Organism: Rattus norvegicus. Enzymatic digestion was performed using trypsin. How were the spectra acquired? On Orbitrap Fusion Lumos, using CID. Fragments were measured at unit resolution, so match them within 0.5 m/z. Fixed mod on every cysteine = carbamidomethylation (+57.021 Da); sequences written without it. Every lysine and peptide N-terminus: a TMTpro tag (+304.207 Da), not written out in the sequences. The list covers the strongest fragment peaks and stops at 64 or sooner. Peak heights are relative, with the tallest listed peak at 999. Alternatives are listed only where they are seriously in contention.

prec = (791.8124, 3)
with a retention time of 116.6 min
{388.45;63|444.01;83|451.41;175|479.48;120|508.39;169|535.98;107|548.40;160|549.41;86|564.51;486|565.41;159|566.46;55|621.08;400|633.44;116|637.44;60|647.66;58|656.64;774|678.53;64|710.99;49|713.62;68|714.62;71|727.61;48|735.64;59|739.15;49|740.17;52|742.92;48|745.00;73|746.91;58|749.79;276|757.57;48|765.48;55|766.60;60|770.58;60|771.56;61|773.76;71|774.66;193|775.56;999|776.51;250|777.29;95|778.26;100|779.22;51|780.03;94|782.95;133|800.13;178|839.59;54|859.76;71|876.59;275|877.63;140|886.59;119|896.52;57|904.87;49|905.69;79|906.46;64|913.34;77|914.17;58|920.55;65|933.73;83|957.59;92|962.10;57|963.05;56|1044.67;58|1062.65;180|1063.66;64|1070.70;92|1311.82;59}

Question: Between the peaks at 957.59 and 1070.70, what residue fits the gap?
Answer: Gap 113.11: leucine or isoleucine (L/I), residue mass 113.08.

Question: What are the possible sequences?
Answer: LSQPGVAIGLAWTPLGGK 99%

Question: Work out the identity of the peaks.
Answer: y5 (775.56); b11++ (656.64); b9++ (564.51); b10++ (621.08); b12++ (749.79); y6 (876.59); y5 isotope (776.51); y7 (1062.65); b13++ (800.13); y1 (451.41); y2 (508.39); y3-NH3 (548.40); y3 (565.41); y6 isotope (877.63); b7++ (479.48); b6 (886.59); b3 (633.44); b8++ (535.98); b7 (957.59); b8 (1070.70); b16++ (933.73); b6++ (444.01); y7 isotope (1063.66); y4 (678.53); y5++ (388.45); b5-NH3 (770.58); b11 (1311.82); y7-H2O (1044.67); b17++ (962.10); y3 isotope (566.46); b14-H2O++ (839.59); y5-H2O (757.57)

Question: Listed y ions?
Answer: y1, y2, y3, y4, y5, y6 and y7.

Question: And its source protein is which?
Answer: Lon protease homolog 2, peroxisomal (Lonp2, Q3MIB4), residues 651 to 668 (not unique: other genes encoding it, 1).

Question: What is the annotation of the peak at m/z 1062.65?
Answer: m/z 1062.65, ion y7, the last 7 residues (WTPLGGK), charge 1+.